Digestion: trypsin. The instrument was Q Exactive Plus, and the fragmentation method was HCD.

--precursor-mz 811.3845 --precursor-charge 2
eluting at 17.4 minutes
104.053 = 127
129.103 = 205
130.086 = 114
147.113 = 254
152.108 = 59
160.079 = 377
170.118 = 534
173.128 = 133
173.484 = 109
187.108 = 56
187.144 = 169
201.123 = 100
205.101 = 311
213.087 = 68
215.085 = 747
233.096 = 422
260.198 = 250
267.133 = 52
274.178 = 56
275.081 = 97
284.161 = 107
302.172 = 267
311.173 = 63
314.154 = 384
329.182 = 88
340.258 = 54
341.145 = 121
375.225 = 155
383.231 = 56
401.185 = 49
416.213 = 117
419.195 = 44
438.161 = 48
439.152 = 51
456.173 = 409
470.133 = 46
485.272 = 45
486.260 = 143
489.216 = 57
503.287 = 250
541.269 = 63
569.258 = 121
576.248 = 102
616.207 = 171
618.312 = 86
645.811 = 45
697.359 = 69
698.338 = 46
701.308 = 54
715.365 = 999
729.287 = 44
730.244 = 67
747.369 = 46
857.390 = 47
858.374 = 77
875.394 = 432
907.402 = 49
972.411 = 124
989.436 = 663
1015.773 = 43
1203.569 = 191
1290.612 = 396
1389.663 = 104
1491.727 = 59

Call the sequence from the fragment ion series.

For the precursor at m/z 811.3845 in charge state 2+, the neutral mass is 1620.754 Da.

y ions: C-terminus first, starting mass water plus a proton (19.018):
y1 147.113: +128.095 = K
y2 260.198: +113.085 = L/I
y3 375.225: +115.027 = D
y4 503.287: +128.062 = Q
y5 618.312: +115.025 = D
y6 715.365: +97.053 = P
y7 875.394: +160.029 = C(+57.02)
y8 989.436: +114.042 = N
y? 1203.569: +214.133 = a gap that fits L/I + T (order open)
y? 1290.612: +87.043 = S
y? 1389.663: +99.051 = V
From the last y ion to the whole peptide (MH+): 232.10 = a gap that fits M + T (order open)

b ladder, starting at 1.007 for a proton, read from the N-terminus:
b2 233.096: +232.089 = a gap that fits M + T (order open)
b? 419.195: +186.099 = a gap that fits W, or S + V (order open)
b? 747.369: +328.174 = a gap, not read here
b? 907.402: +160.033 = C(+57.02)

These singly charged ions give only part of the sequence: (232.089 Da)VS(214.133 Da)NC[Carbamidomethyl]PDQDLK. L stands for leucine or isoleucine, which have the same mass.

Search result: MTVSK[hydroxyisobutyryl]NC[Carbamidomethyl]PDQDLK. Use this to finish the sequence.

The gap of 232.089 is MT, calculated 232.088.
The gap of 214.133 is K[hydroxyisobutyryl], calculated 214.132.
Total: 1620.749 Da calculated, 1620.754 Da from the precursor.

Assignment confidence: 90%
Assigned peaks: imm(M) at 104.053 | y(1)-H2O at 129.103 | y(1)-NH3 at 130.086 | y(1) at 147.113 | int TV-CO at 173.128 | int VS at 187.108 | int TV at 201.123 | a(2) at 205.101 | int PD at 213.087 | b(2)-H2O at 215.085 | b(2) at 233.096 | y(2) at 260.198 | int SK[hydroxyisobutyryl]-CO at 274.178 | int NC[Carbamidomethyl] at 275.081 | int SK[hydroxyisobutyryl]-H2O at 284.161 | int SK[hydroxyisobutyryl] at 302.172 | b(3)-H2O at 314.154 | int K[hydroxyisobutyryl]N at 329.182 | int PDQ at 341.145 | y(3) at 375.225 | b(4)-H2O at 401.185 | int SK[hydroxyisobutyryl]N at 416.213 | b(4) at 419.195 | int PDQD at 456.173 | y(4)-H2O at 485.272 | y(4)-NH3 at 486.260 | int K[hydroxyisobutyryl]NC[Carbamidomethyl] at 489.216 | y(4) at 503.287 | int PDQDL at 569.258 | int SK[hydroxyisobutyryl]NC[Carbamidomethyl] at 576.248 | y(5) at 618.312 | y(10)++ at 645.811 | y(6)-H2O at 697.359 | y(6)-NH3 at 698.338 | y(6) at 715.365 | b(6) at 747.369 | y(7)-H2O at 857.390 | y(7)-NH3 at 858.374 | y(7) at 875.394 | b(7) at 907.402 | y(8)-NH3 at 972.411 | y(8) at 989.436 | y(9) at 1203.569 | y(10) at 1290.612 | y(11) at 1389.663